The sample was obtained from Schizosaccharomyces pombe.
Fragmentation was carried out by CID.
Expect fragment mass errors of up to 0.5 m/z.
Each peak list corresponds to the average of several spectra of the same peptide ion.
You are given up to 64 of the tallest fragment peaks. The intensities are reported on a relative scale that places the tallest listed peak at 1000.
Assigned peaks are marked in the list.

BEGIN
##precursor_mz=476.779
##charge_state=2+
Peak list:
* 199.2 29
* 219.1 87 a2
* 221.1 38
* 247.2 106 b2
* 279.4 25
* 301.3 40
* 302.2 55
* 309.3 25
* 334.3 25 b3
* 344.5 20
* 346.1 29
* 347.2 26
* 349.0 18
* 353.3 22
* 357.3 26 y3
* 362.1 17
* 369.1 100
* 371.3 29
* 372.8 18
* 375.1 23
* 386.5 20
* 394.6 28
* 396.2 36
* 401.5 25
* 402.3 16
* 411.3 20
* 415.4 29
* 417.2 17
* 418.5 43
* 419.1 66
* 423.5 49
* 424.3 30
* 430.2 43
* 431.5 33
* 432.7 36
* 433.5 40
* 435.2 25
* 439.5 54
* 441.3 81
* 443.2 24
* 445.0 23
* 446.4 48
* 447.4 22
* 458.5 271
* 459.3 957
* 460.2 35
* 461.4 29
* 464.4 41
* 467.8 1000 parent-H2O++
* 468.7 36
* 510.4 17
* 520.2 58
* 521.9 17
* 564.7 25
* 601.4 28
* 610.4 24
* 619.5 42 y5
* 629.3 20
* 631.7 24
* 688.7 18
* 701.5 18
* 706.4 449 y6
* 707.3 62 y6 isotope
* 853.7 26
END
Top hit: VFSVYPLK (95%)
Modifications: none | Formula: C48H73N9O11 | Backbone bonds with an ion: 3 of 7 | Source protein: Hydroxamate-type ferrichrome siderophore peptide synthetase (sib1, Q9P7T1) | Species: Schizosaccharomyces pombe | Order not shown by the fragments: V1-F2, V4-Y5, P6-K8